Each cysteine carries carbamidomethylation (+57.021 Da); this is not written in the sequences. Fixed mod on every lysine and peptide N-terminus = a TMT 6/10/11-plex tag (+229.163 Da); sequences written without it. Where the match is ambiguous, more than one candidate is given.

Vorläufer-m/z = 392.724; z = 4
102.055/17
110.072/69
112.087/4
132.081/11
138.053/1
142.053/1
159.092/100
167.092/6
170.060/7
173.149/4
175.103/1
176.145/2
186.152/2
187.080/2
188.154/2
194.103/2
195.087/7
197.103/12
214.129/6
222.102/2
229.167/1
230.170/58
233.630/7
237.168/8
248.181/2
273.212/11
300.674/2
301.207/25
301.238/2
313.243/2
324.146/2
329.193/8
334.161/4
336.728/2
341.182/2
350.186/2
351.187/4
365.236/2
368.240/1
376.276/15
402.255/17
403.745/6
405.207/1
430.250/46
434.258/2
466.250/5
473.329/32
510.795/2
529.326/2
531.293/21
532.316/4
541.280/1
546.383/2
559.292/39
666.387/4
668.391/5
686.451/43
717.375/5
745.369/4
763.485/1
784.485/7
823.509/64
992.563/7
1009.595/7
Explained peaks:
mz,ion
376.28,y1 +K
473.33,y2 +P
237.17,y2++
686.45,y4 +GR
823.51,y5 +H
1009.60,y6 +W
301.21,b1 +A
430.25,b2 +E
559.29,b3 +E
745.37,b4 +W
403.75,y5-NH3++
992.56,y6-NH3
541.28,b3-H2O
273.21,a1
402.26,a2
531.29,a3
717.38,a4
167.09,int HG-CO
195.09,int HG
214.13,int GR
324.15,int WH
351.19,int HGR
102.06,E immonium
110.07,H immonium
112.09,R-NH3 immonium
159.09,W immonium
230.17,cleaved tag
Proposed sequence: AEEWHGRPK [0.99]
PTMs: only the fixed ones; Calculated mass: 1566.8673 Da; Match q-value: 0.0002; Observed mass: 1566.867 Da; Order not shown by the fragments: G6-R7

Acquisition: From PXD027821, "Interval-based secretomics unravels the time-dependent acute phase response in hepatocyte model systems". Organism(s): Homo sapiens. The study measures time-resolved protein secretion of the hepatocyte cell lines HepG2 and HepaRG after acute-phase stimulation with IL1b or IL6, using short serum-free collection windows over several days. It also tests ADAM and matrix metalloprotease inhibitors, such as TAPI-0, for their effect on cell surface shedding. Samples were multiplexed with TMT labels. The sample: material: secretome (cell culture supernatant). The digest was prepared with trypsin. The instrument used was Q Exactive.